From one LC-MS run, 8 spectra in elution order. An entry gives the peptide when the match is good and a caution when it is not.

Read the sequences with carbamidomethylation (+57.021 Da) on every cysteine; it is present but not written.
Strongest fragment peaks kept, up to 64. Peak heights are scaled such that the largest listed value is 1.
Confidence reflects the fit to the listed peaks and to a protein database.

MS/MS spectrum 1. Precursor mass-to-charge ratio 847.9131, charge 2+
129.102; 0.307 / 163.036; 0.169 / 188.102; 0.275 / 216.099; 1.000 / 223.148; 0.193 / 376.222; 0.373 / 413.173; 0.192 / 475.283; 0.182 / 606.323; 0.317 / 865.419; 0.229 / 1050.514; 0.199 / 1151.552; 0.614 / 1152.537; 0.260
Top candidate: NTSQITNAMQMVSAAK 0.90
Fragment assignments:
129.102; 0.307 (y1-H2O) / 163.036; 0.169 (?) / 188.102; 0.275 (a2) / 216.099; 1.000 (b2) / 223.148; 0.193 (?) / 376.222; 0.373 (y4) / 413.173; 0.192 (b4-H2O) / 475.283; 0.182 (y5) / 606.323; 0.317 (y6) / 865.419; 0.229 (y8) / 1050.514; 0.199 (y10) / 1151.552; 0.614 (y11) / 1152.537; 0.260 (?)

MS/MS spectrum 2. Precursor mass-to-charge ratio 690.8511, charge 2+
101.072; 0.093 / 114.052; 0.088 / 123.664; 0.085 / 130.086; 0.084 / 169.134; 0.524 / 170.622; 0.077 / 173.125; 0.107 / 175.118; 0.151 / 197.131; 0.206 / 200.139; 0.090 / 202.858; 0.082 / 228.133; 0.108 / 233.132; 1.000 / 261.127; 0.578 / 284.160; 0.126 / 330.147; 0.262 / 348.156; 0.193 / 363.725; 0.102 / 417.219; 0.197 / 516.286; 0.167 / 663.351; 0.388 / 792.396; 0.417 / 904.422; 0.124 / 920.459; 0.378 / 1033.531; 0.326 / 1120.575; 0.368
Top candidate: M(ox)LSLQEFVQNR 0.99
Fragment assignments:
101.072; 0.093 (immonium Q) / 114.052; 0.088 (?) / 123.664; 0.085 (?) / 130.086; 0.084 (?) / 169.134; 0.524 (?) / 170.622; 0.077 (?) / 173.125; 0.107 (?) / 175.118; 0.151 (y1) / 197.131; 0.206 (?) / 200.139; 0.090 (internal-VQ-CO) / 202.858; 0.082 (?) / 228.133; 0.108 (internal-VQ) / 233.132; 1.000 (a2) / 261.127; 0.578 (b2) / 284.160; 0.126 (b3-CH4SO) / 330.147; 0.262 (b3-H2O) / 348.156; 0.193 (b3) / 363.725; 0.102 (?) / 417.219; 0.197 (y3) / 516.286; 0.167 (y4) / 663.351; 0.388 (y5) / 792.396; 0.417 (y6) / 904.422; 0.124 (?) / 920.459; 0.378 (y7) / 1033.531; 0.326 (y8) / 1120.575; 0.368 (y9)

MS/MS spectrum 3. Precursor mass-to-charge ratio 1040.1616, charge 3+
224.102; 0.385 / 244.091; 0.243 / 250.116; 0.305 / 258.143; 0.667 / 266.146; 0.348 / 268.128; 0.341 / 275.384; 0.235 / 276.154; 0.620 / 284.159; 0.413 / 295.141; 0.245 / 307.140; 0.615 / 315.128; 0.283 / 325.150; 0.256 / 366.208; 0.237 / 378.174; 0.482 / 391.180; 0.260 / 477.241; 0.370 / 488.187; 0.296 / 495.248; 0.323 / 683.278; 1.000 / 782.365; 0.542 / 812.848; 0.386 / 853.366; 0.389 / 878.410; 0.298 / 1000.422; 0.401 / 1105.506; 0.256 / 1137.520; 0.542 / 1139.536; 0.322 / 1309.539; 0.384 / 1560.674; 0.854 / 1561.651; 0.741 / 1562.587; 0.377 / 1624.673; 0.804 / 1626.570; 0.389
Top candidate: VAGPSTPVSITGLNEAPM(ox)AGDHFAVYEDEK 0.60
Fragment assignments:
224.102; 0.385 (?) / 244.091; 0.243 (internal-AGD) / 250.116; 0.305 (?) / 258.143; 0.667 (y2-H2O) / 266.146; 0.348 (internal-PVS-H2O) / 268.128; 0.341 (?) / 275.384; 0.235 (?) / 276.154; 0.620 (y2) / 284.159; 0.413 (internal-PVS) / 295.141; 0.245 (?) / 307.140; 0.615 (?) / 315.128; 0.283 (internal-NEA) / 325.150; 0.256 (?) / 366.208; 0.237 (?) / 378.174; 0.482 (?) / 391.180; 0.260 (y3) / 477.241; 0.370 (?) / 488.187; 0.296 (?) / 495.248; 0.323 (b6-H2O) / 683.278; 1.000 (y5) / 782.365; 0.542 (y6) / 812.848; 0.386 (y14++) / 853.366; 0.389 (?) / 878.410; 0.298 (?) / 1000.422; 0.401 (?) / 1105.506; 0.256 (y20++) / 1137.520; 0.542 (y9) / 1139.536; 0.322 (?) / 1309.539; 0.384 (?) / 1560.674; 0.854 (?) / 1561.651; 0.741 (?) / 1562.587; 0.377 (?) / 1624.673; 0.804 (y14) / 1626.570; 0.389 (?)

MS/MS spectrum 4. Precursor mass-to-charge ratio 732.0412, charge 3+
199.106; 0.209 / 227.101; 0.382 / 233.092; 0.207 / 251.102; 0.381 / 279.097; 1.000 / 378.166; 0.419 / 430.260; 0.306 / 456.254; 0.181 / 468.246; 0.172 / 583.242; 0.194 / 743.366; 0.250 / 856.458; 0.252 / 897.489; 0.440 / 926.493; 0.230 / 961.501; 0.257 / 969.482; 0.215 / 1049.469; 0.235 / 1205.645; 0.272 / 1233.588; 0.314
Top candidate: YDVITADRDLAPEIQSM(ox)IK 0.60
Fragment assignments:
199.106; 0.209 (internal-PE-CO) / 227.101; 0.382 (internal-PE) / 233.092; 0.207 (?) / 251.102; 0.381 (a2) / 279.097; 1.000 (b2) / 378.166; 0.419 (b3) / 430.260; 0.306 (?) / 456.254; 0.181 (internal-RDLA) / 468.246; 0.172 (internal-PEIQ) / 583.242; 0.194 (?) / 743.366; 0.250 (?) / 856.458; 0.252 (?) / 897.489; 0.440 (?) / 926.493; 0.230 (?) / 961.501; 0.257 (y8) / 969.482; 0.215 (?) / 1049.469; 0.235 (b9) / 1205.645; 0.272 (?) / 1233.588; 0.314 (b11)

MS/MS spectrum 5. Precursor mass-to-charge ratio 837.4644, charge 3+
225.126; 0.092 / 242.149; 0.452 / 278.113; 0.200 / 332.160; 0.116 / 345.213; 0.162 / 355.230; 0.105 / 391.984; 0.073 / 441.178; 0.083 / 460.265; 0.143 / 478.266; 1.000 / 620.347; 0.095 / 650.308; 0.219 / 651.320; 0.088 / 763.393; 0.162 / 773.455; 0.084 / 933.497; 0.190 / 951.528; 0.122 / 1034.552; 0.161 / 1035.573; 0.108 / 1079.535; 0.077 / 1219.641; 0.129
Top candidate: LQLAGHKPYALVGGATGLIGDPSFK 0.90
Fragment assignments:
225.126; 0.092 (b2-NH3) / 242.149; 0.452 (b2) / 278.113; 0.200 (?) / 332.160; 0.116 (internal-PYA) / 345.213; 0.162 (?) / 355.230; 0.105 (b3) / 391.984; 0.073 (?) / 441.178; 0.083 (?) / 460.265; 0.143 (?) / 478.266; 1.000 (y4) / 620.347; 0.095 (b6) / 650.308; 0.219 (y6) / 651.320; 0.088 (?) / 763.393; 0.162 (y7) / 773.455; 0.084 (?) / 933.497; 0.190 (y9) / 951.528; 0.122 (?) / 1034.552; 0.161 (y10) / 1035.573; 0.108 (?) / 1079.535; 0.077 (?) / 1219.641; 0.129 (y13)

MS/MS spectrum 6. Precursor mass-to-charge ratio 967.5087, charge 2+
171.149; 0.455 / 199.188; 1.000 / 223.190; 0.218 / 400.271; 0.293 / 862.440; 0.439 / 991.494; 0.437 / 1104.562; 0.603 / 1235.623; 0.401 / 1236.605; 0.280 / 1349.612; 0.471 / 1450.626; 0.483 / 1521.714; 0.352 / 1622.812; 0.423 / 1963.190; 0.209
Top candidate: VVITATNMLETMTEKPR 0.90
Fragment assignments:
171.149; 0.455 (a2) / 199.188; 1.000 (?) / 223.190; 0.218 (?) / 400.271; 0.293 (y3) / 862.440; 0.439 (y7) / 991.494; 0.437 (y8) / 1104.562; 0.603 (y9) / 1235.623; 0.401 (y10) / 1236.605; 0.280 (?) / 1349.612; 0.471 (?) / 1450.626; 0.483 (?) / 1521.714; 0.352 (y13) / 1622.812; 0.423 (y14) / 1963.190; 0.209 (?)

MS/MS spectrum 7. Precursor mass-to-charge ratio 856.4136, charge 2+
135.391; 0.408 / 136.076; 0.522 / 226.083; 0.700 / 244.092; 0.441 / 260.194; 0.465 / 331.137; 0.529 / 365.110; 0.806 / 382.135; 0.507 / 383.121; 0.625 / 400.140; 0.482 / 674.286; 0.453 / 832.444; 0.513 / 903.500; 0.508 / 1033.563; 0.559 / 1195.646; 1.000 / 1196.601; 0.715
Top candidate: QDSSVYEACVAELLK 0.90
Fragment assignments:
135.391; 0.408 (?) / 136.076; 0.522 (immonium Y) / 226.083; 0.700 (b2-H2O) / 244.092; 0.441 (b2) / 260.194; 0.465 (y2) / 331.137; 0.529 (?) / 365.110; 0.806 (?) / 382.135; 0.507 (?) / 383.121; 0.625 (?) / 400.140; 0.482 (b4-H2O) / 674.286; 0.453 (?) / 832.444; 0.513 (y7) / 903.500; 0.508 (y8) / 1033.563; 0.559 (?) / 1195.646; 1.000 (?) / 1196.601; 0.715 (?)

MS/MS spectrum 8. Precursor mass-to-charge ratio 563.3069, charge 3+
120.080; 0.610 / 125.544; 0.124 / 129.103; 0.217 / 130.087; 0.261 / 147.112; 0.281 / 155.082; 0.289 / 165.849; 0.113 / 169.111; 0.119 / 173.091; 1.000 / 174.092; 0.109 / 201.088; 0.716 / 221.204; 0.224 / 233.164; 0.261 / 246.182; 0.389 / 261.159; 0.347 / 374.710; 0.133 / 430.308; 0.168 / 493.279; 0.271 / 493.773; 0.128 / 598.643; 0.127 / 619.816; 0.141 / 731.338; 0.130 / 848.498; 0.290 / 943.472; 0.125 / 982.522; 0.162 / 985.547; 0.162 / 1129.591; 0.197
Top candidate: AEFLLEHGFVDAIVK 0.90
Fragment assignments:
120.080; 0.610 (immonium F) / 125.544; 0.124 (?) / 129.103; 0.217 (y1-H2O) / 130.087; 0.261 (y1-NH3) / 147.112; 0.281 (y1) / 155.082; 0.289 (?) / 165.849; 0.113 (?) / 169.111; 0.119 (?) / 173.091; 1.000 (a2) / 174.092; 0.109 (?) / 201.088; 0.716 (b2) / 221.204; 0.224 (?) / 233.164; 0.261 (internal-FL-CO) / 246.182; 0.389 (y2) / 261.159; 0.347 (internal-FL) / 374.710; 0.133 (?) / 430.308; 0.168 (y4) / 493.279; 0.271 (y9++) / 493.773; 0.128 (?) / 598.643; 0.127 (?) / 619.816; 0.141 (?) / 731.338; 0.130 (?) / 848.498; 0.290 (y8) / 943.472; 0.125 (?) / 982.522; 0.162 (?) / 985.547; 0.162 (y9) / 1129.591; 0.197 (?)

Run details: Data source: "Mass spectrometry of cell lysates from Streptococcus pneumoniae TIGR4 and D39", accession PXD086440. Species in the dataset: Streptococcus pneumoniae TIGR4 and Streptococcus pneumoniae D39. Sample details: strain: TIGR4; genotype: wild type; material: cell lysate; extract: size-exclusion fractions 4-5, >10 kDa, SDS-PAGE band. Proteolytic enzyme: trypsin. For these measurements the instrument was Q Exactive HF.